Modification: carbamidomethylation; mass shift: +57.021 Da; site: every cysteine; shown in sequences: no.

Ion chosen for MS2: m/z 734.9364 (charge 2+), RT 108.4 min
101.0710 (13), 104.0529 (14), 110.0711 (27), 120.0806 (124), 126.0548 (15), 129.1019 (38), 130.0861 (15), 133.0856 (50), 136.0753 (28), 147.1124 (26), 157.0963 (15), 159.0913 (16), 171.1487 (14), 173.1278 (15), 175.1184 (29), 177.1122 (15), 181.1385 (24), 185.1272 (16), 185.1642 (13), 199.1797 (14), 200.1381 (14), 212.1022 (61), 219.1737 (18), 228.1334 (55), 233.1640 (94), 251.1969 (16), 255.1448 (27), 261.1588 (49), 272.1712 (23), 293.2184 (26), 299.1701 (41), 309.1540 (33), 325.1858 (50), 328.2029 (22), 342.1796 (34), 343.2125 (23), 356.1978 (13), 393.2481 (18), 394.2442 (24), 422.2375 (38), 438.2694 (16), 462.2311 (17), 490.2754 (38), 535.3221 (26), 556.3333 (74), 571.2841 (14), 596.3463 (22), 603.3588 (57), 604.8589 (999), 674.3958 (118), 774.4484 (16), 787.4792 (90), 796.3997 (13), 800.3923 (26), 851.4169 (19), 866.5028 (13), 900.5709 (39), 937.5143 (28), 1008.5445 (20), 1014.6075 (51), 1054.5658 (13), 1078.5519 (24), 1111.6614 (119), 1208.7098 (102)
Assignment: FLPPNLLALFAPR
Assignment confidence: firm, 99%
PTMs: none; Chemical formula: C73H113N17O15; Explained intensity: 76%; Taxon: Homo sapiens; Neutral mass: 1467.858 Da; Residues whose order the peaks leave open: F1-L2, F10-A11
Peak assignments: 604.8589: y(11)^2, 120.0806: immonium F, 1111.6614: y(10), 674.3958: y(6), 1208.7098: y(11), 233.1640: a(2), 787.4792: y(7), 556.3333: y(10)^2, 212.1022: int(PN), 603.3588: y(5), 228.1334: int(NL), 1014.6075: y(9), 325.1858: int(PNL), 261.1588: b(2), 900.5709: y(8), 490.2754: y(4), 422.2375: int(LPPN), 309.1540: int(PPN), 175.1184: y(1), 255.1448: y(2)-NH3, 535.3221: int(PPNLL), 394.2442: y(7)^2, 272.1712: y(2), 596.3463: y(11)-NH3^2, 185.1272: int(LA), 438.2694: int(PNLL), 200.1381: int(NL-CO), 866.5028: b(8)

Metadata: This sample is of Homo sapiens origin. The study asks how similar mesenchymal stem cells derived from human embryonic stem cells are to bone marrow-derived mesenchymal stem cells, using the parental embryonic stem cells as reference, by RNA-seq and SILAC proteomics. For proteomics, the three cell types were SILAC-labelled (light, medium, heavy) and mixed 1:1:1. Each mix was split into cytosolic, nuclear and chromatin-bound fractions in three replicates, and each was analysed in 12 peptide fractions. Fragmentation = HCD.